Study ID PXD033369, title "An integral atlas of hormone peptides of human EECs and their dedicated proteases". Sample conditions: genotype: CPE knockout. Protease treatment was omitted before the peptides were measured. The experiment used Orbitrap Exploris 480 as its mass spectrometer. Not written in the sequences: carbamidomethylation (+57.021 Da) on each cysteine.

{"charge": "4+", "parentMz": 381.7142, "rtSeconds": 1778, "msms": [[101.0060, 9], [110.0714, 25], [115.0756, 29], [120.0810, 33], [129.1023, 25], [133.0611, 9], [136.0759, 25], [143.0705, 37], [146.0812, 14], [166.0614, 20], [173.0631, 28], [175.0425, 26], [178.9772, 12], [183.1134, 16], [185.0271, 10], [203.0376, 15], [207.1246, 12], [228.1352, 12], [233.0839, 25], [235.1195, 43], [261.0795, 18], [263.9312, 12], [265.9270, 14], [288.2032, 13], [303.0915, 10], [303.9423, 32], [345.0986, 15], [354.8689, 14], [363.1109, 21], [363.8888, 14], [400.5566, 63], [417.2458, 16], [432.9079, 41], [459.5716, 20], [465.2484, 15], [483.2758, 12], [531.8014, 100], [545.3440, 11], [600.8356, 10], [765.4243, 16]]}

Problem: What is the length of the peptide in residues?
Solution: Number of residues: 13.

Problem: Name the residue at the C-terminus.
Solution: R (arginine).

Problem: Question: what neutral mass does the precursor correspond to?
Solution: First m/z − 1.00728, then × 4: 1522.828 Da.

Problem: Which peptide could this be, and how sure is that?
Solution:
* LNPHPSLGYKEIR	near certain

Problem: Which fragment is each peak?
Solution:
110.07	immonium H
136.08	immonium Y
228.14	b(2)
288.20	y(2)
354.87	y(9)^3+
400.56	y(10)^3+
417.25	y(3)
432.91	y(11)^3+
483.28	y(8)^2+
531.80	y(9)^2+
545.34	y(4)
765.42	y(6)